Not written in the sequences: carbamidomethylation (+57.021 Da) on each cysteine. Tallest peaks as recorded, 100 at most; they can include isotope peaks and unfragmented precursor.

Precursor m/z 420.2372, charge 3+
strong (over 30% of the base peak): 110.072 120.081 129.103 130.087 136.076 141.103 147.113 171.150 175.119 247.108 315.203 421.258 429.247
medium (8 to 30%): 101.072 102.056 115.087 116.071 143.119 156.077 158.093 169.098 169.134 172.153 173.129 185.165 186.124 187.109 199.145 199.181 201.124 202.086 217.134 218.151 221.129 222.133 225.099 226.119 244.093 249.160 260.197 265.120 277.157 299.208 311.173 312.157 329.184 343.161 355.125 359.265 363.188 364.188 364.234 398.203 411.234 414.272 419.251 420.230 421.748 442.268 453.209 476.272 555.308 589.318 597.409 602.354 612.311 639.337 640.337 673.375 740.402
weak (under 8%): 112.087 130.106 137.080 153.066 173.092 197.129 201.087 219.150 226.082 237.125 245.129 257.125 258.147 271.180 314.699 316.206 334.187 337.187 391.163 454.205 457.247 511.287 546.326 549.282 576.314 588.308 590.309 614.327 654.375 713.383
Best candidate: KGE[+14.0157]LSQNEVIK - probable, 85%
Elemental formula: C54H95N15O19
Share of listed intensity explained: 26%
Bond coverage: 7 of 10
Source protein: 2,3-bisphosphoglycerate-independent phosphoglycerate mutase (emp-6, Q7S5B2)
Protein positions: 93-103
Species: Neurospora crassa
Neutral mass: 1257.690 Da
Fragment assignments:
| m/z | ion |
|---|---|
| 147.113 | y1 |
| 260.197 | y2 |
| 359.265 | y3 |
| 602.354 | y5 |
| 186.124 | b2 |
| 329.184 | b3 |
| 442.268 | b4 |
| 129.103 | y1-H2O |
| 130.087 | y1-NH3 |
| 713.383 | y6-NH3 |
| 169.098 | b2-NH3 |
| 311.173 | b3-H2O |
| 312.157 | b3-NH3 |
| 511.287 | b5-H2O |
| 414.272 | a4 |
| 343.161 | internal NEV |
| 101.072 | immonium Q |
| 102.056 | immonium E |
| 130.106 | y1-H2O M+1 |

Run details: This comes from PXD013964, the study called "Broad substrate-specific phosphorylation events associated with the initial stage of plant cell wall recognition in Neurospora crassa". Biological source: Neurospora crassa. The sample: strain: FGSC 2489; genotype: wild type; medium: Vogel's salts, pre-grown on 2% sucrose; treatment: cellobiose; dose: 0.5%; time: 2 minute. The digest was prepared with trypsin. Acquired on Q Exactive.